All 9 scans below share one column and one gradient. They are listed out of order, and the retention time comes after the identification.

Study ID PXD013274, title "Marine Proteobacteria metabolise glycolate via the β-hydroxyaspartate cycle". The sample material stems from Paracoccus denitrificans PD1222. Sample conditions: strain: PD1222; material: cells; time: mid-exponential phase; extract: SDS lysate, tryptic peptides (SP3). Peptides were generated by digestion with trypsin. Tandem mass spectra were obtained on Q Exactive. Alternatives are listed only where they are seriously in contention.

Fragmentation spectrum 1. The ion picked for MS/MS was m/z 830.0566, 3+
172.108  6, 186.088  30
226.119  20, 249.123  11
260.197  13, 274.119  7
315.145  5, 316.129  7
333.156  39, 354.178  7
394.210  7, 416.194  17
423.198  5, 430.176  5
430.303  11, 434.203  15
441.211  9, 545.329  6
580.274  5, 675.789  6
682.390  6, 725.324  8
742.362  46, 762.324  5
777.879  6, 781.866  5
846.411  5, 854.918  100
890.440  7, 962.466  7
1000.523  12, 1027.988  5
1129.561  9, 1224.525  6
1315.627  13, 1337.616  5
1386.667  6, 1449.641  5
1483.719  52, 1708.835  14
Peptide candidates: {"NAFTMSGAPGAPAGEEGNFHDAVIK": 0.99}
Fragment assignments: [(854.918, "y(17)++"), (1483.719, "y(14)+"), (742.362, "y(14)++"), (333.156, "b(3)+"), (186.088, "b(2)+"), (226.119, "internal-GAP"), (416.194, "b(4)-H2O+"), (434.203, "b(4)+"), (1708.835, "y(17)+"), (260.197, "y(2)+"), (1315.627, "y(12)+"), (1000.523, "y(9)+"), (430.303, "y(4)+"), (249.123, "internal-FT"), (1129.561, "y(10)+"), (316.129, "b(3)-NH3+"), (962.466, "y(20)++"), (394.210, "internal-PGAPA"), (890.440, "y(18)++"), (682.390, "y(6)+"), (777.879, "y(15)++"), (545.329, "y(5)+"), (1386.667, "y(13)+"), (423.198, "internal-HDAV"), (762.324, "b(8)-H2O+"), (315.145, "b(3)-H2O+"), (846.411, "y(17)-NH3++"), (1027.988, "y(21)++")]
RT (min): 65.1

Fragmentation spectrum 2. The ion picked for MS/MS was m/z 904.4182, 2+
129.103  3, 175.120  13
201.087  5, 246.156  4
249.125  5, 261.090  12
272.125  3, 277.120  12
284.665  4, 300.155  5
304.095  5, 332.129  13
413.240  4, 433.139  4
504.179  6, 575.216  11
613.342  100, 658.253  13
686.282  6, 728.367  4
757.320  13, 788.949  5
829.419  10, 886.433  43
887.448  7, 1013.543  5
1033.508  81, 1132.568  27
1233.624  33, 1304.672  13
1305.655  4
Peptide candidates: {"GDMEAATVFGTDPAAQAR": 0.99}
Fragment assignments: [(613.342, "y(6)+"), (1033.508, "y(10)+"), (886.433, "y(9)+"), (1233.624, "y(12)+"), (1132.568, "y(11)+"), (658.253, "b(7)-H2O+"), (757.320, "b(8)-H2O+"), (332.129, "internal-MEA"), (175.120, "y(1)+"), (1304.672, "y(13)+"), (261.090, "internal-ME"), (575.216, "b(6)+"), (829.419, "y(8)+"), (504.179, "b(5)+"), (201.087, "internal-EA"), (304.095, "b(3)+"), (433.139, "b(4)+"), (246.156, "y(2)+"), (728.367, "y(7)+"), (272.125, "internal-EAA")]
RT (min): 62.6

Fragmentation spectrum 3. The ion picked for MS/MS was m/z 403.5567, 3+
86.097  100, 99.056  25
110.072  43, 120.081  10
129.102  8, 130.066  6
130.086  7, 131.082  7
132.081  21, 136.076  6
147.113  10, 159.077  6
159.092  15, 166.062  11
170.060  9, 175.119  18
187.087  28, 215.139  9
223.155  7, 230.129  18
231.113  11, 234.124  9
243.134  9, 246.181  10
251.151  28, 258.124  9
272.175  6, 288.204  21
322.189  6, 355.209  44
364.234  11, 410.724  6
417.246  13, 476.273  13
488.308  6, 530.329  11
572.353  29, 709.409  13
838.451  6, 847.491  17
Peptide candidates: {"AWLEHGINLR": 0.99}
Fragment assignments: [(86.097, "immonium L/I"), (355.209, "y(6)++"), (110.072, "immonium H"), (572.353, "y(5)+"), (288.204, "y(2)+"), (175.119, "y(1)+"), (230.129, "a(2)+"), (159.092, "immonium W"), (709.409, "y(6)+"), (476.273, "y(8)++"), (215.139, "internal-LE-CO"), (258.124, "b(2)+"), (243.134, "internal-LE"), (410.724, "y(7)-H2O++"), (838.451, "y(7)+")]
RT (min): 57.2

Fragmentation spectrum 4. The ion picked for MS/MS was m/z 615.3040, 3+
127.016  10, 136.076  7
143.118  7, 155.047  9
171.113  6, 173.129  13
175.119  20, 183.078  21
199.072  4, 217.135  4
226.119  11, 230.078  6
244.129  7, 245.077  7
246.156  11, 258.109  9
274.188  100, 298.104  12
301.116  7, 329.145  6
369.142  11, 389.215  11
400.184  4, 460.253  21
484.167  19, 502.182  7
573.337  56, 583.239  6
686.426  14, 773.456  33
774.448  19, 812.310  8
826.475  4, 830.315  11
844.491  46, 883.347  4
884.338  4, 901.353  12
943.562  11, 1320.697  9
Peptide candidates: {"EDAADVNDAVASIIADVR": 0.99}
Fragment assignments: [(274.188, "y(2)+"), (573.337, "y(5)+"), (844.491, "y(8)+"), (773.456, "y(7)+"), (460.253, "y(4)+"), (175.119, "y(1)+"), (484.167, "b(5)-H2O+"), (686.426, "y(6)+"), (298.104, "b(3)-H2O+"), (901.353, "b(9)+"), (830.315, "b(8)+"), (389.215, "y(3)+"), (943.562, "y(9)+"), (369.142, "b(4)-H2O+"), (258.109, "internal-DAA"), (812.310, "b(8)-H2O+"), (143.118, "internal-AV-CO"), (245.077, "b(2)+"), (502.182, "b(5)+"), (301.116, "internal-NDA"), (583.239, "b(6)-H2O+"), (171.113, "internal-AV"), (230.078, "internal-ND"), (329.145, "internal-DVN"), (883.347, "b(9)-H2O+"), (400.184, "internal-ADVN"), (884.338, "b(9)-NH3+"), (826.475, "y(8)-H2O+")]
RT (min): 114.0

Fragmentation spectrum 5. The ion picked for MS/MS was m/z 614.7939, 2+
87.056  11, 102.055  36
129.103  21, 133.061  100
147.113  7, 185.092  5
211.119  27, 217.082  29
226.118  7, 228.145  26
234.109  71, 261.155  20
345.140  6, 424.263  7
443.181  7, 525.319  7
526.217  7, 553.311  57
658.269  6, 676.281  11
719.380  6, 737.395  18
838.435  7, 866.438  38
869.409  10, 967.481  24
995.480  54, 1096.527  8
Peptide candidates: {"ARPVEPSEETN": 0.99}
Fragment assignments: [(133.061, "y(1)+"), (234.109, "y(2)+"), (553.311, "b(5)+"), (995.480, "b(9)+"), (866.438, "b(8)+"), (102.055, "immonium E"), (217.082, "y(2)-NH3+"), (211.119, "b(2)-NH3+"), (228.145, "b(2)+"), (967.481, "a(9)+"), (737.395, "b(7)+"), (87.056, "immonium N"), (676.281, "y(6)+"), (1096.527, "b(10)+"), (443.181, "internal-EPSE"), (424.263, "b(4)+"), (525.319, "a(5)+"), (719.380, "b(7)-H2O+"), (658.269, "y(6)-H2O+"), (345.140, "y(3)-H2O+"), (185.092, "internal-PS")]
RT (min): 12.4

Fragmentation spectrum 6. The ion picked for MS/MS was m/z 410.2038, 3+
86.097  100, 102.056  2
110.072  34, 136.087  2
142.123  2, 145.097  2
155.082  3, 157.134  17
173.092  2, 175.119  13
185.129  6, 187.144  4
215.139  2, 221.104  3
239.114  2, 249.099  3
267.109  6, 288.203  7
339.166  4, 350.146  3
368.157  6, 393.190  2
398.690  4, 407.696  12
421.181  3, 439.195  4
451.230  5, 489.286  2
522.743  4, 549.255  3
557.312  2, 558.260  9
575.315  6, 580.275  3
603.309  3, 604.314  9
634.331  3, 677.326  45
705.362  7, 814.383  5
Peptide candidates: {"IATEHPEFER": 0.99}
Fragment assignments: [(86.097, "immonium L/I"), (677.326, "y(5)+"), (110.072, "immonium H"), (157.134, "a(2)+"), (175.119, "y(1)+"), (407.696, "y(6)++"), (558.260, "y(9)++"), (185.129, "b(2)+"), (368.157, "internal-TEH"), (267.109, "internal-EH"), (814.383, "y(6)+"), (451.230, "y(3)+"), (339.166, "y(5)++"), (522.743, "y(8)++"), (398.690, "y(6)-H2O++"), (439.195, "internal-ATEH"), (249.099, "internal-EH-H2O"), (580.275, "y(4)+"), (155.082, "internal-AT-H2O"), (350.146, "internal-TEH-H2O"), (549.255, "y(9)-H2O++"), (173.092, "internal-AT"), (145.097, "internal-AT-CO"), (102.056, "immonium E"), (239.114, "internal-EH-CO")]
RT (min): 22.6

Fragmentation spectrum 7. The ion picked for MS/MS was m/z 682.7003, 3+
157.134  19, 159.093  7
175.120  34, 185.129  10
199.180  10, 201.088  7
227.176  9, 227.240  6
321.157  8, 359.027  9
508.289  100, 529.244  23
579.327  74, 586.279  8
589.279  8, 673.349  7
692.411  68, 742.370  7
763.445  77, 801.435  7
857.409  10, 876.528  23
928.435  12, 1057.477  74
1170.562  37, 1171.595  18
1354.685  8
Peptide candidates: {"IFC[Carbamidomethyl]HALDAELLAIAGLYR": 0.99}
Fragment assignments: [(508.289, "y(4)+"), (763.445, "y(7)+"), (1057.477, "b(9)+"), (579.327, "y(5)+"), (692.411, "y(6)+"), (1170.562, "b(10)+"), (175.120, "y(1)+"), (529.244, "b(9)++"), (876.528, "y(8)+"), (157.134, "internal-AL-CO"), (928.435, "b(8)+"), (199.180, "internal-LL-CO"), (185.129, "internal-AL"), (227.176, "internal-LL"), (1354.685, "b(12)+"), (321.157, "y(2)-NH3+"), (742.370, "b(6)+"), (201.088, "internal-AE")]
RT (min): 127.7

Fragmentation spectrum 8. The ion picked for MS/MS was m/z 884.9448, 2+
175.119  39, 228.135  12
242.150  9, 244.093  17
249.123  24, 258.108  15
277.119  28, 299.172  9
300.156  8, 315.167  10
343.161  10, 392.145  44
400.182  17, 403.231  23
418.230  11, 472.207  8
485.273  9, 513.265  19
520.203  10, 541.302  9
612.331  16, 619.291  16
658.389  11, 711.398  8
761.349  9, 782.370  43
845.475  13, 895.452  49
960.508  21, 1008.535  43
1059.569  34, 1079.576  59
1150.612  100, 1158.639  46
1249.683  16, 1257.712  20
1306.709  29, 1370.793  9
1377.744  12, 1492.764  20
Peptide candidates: {"FEDAGVAAIIYTDIDR": 0.99}
Fragment assignments: [(1150.612, "y(10)+"), (1079.576, "y(9)+"), (895.452, "y(7)+"), (392.145, "b(3)+"), (1008.535, "y(8)+"), (782.370, "y(6)+"), (175.119, "y(1)+"), (1306.709, "y(12)+"), (277.119, "b(2)+"), (249.123, "a(2)+"), (403.231, "y(3)+"), (1492.764, "y(14)+"), (244.093, "internal-DAG"), (1249.683, "y(11)+"), (228.135, "internal-AGV"), (1377.744, "y(13)+"), (343.161, "internal-DAGV"), (520.203, "b(5)+"), (761.349, "b(8)+"), (242.150, "internal-VAA"), (299.172, "internal-AGVA")]
Probable co-eluting peptide: AAAGELVVVDSLNIAEAK/2 at m/z 885.49, with b(5)+ 400.182, y(4)+ 418.230, b(6)+ 513.265, b(7)+ 612.331, y(8)+ 845.475, y(10)+ 1059.569, y(11)+ 1158.639, y(12)+ 1257.712, y(13)+ 1370.793
RT (min): 104.9

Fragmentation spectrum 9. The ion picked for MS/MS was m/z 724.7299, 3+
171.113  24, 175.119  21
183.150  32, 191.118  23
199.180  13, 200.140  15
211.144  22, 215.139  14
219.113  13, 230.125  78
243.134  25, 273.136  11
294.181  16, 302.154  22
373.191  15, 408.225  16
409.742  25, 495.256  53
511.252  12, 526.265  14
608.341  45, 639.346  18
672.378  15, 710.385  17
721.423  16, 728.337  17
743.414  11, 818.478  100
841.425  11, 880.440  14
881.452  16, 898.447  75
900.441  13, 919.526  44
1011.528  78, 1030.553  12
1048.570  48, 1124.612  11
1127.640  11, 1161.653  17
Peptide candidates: {"GLMAKPNGEIIETPIISNFK": 0.99}
Fragment assignments: [(818.478, "y(7)+"), (1011.528, "b(10)+"), (898.447, "b(9)+"), (495.256, "y(4)+"), (1048.570, "y(9)+"), (608.341, "y(5)+"), (919.526, "y(8)+"), (183.150, "internal-PI-CO"), (243.134, "internal-EI"), (409.742, "y(7)++"), (171.113, "b(2)+"), (302.154, "b(3)+"), (211.144, "internal-PI"), (1161.653, "y(10)+"), (408.225, "y(3)+"), (294.181, "y(2)+"), (721.423, "y(6)+"), (373.191, "b(4)+"), (200.140, "internal-AK"), (215.139, "internal-EI-CO"), (880.440, "b(9)-H2O+"), (511.252, "internal-PNGEI"), (1030.553, "y(9)-H2O+"), (1124.612, "b(11)+")]
RT (min): 89.5